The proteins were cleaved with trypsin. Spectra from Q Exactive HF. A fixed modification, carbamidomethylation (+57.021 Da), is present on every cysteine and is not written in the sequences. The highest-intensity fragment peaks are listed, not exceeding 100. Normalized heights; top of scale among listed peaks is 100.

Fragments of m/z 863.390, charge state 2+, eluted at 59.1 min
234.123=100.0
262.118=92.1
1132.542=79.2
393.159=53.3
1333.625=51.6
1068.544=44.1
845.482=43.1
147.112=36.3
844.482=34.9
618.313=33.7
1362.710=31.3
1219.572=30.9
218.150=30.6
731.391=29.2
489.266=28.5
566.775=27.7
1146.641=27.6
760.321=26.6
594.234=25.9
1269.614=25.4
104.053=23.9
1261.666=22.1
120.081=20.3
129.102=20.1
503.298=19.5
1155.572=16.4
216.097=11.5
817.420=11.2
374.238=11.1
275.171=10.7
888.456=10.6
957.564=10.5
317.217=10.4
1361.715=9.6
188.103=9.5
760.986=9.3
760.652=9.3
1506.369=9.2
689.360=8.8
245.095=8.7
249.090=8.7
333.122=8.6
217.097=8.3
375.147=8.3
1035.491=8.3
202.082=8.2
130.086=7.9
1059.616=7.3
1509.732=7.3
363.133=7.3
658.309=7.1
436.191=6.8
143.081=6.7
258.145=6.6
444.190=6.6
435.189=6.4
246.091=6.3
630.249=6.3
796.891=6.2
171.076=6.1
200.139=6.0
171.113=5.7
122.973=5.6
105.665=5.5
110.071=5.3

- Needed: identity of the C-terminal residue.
  The residue is lysine (K).

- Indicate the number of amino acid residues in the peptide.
  Its length is 15 residues.

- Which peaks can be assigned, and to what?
  147.112 = y1 +K | 218.150 = y2 +A | 317.217 = y3 +V | 503.298 = y4 +W | 689.360 = y6 +AD | 817.420 = y7 +Q | 888.456 = y8 +A | 1035.491 = y9 +M[Oxidation] | 1132.542 = y10 +P | 566.775 = y10²⁺ | 1219.572 = y11 +S | 1333.625 = y12 +N | 262.118 = b2 +NF | 393.159 = b3 +M | 594.234 = b5 +NS | 129.102 = y1-H2O | 130.086 = y1-NH3 | 200.139 = y2-H2O | 1068.544 = y10-CH4SO | 1155.572 = y11-CH4SO | 1269.614 = y12-CH4SO | 658.309 = y12-H2O²⁺ | 245.095 = b2-NH3 | 375.147 = b3-H2O | 234.123 = a2 | 171.113 = int VA | 202.082 = int NS | 246.091 = int MN | 333.122 = int MNS | 444.190 = int PM[Oxidation]AQ | 104.053 = imm(M) | 120.081 = imm(F)

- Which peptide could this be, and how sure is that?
  1) NFMNSPM[Oxidation]AQADWVAK (confidence 99%)
Probable second peptide in the scan: NTM[Oxidation]TDSTILLEDVQK, charge 2, m/z 862.42; its peaks: 216.097 = b2 | 275.171 = y2 | 363.133 = b3 | 374.238 = y3 | 489.266 = y4 | 731.391 = y6 | 844.482 = y7 | 957.564 = y8 | 1361.715 = y12